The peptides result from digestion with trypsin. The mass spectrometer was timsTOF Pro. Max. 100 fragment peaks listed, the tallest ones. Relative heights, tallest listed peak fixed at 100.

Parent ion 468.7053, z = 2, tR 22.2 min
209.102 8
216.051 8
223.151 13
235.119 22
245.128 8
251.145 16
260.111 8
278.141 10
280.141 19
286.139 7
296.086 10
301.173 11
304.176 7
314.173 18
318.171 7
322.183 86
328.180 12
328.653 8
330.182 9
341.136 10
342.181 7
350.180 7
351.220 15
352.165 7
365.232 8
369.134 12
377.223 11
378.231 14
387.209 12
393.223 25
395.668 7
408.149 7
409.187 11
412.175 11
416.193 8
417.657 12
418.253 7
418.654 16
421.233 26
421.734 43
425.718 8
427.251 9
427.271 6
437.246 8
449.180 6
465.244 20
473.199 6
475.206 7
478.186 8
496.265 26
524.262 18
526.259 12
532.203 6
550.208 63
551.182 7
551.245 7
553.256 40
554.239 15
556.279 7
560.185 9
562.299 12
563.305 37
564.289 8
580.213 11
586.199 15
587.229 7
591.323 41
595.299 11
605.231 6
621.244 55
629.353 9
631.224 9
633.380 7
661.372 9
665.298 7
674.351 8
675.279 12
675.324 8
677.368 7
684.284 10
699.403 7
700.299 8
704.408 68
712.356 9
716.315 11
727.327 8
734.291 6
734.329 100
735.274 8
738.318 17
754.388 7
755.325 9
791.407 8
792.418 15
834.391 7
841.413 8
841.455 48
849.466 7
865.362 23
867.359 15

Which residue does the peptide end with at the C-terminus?
Tyrosine, symbol Y.

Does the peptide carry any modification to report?
Yes, it carries carbamidomethylation on C7.

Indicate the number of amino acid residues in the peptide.
8 residues in total.

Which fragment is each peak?
734.329 (y6), 550.208 (y4), 621.244 (y5), 496.265 (a5), 865.362 (y7), 524.262 (b5), 387.209 (b4), 595.299 (b6), 755.325 (b7)

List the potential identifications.
AMLAHAC(cam)Y
Probability correct: 99%

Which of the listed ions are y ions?
y4, y5, y6 and y7.

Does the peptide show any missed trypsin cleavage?
No site was missed.